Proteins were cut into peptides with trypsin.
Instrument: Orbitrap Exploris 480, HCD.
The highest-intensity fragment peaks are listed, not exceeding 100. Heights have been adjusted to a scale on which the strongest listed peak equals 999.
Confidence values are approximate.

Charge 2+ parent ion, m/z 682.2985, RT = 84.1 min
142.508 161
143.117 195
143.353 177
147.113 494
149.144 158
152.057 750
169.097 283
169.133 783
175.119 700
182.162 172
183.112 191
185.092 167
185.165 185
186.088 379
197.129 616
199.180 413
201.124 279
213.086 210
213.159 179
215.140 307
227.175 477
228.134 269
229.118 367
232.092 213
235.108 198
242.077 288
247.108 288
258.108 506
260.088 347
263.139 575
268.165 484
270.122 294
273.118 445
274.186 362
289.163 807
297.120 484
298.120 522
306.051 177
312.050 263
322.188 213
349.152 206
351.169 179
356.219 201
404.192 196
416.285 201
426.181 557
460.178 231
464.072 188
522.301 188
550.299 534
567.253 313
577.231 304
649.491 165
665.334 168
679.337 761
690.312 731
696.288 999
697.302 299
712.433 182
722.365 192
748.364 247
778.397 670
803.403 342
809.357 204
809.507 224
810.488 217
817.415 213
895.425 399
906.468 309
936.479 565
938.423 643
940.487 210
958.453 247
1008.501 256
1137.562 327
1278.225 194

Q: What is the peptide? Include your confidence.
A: (pyro)-QWQEIEYDNR (0.99)

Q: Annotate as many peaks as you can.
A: 175.119 is y1; 270.122 is a2; 289.163 is y2; 298.120 is b2; 404.192 is y3; 426.181 is b3; 567.253 is y4; 938.423 is y7

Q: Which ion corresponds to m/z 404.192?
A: m/z 404.192 is identified as y3, representing the last 3 residues (DNR), charge 1+.

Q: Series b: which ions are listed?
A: b2 and b3.

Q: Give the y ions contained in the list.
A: y1, y2, y3, y4 and y7.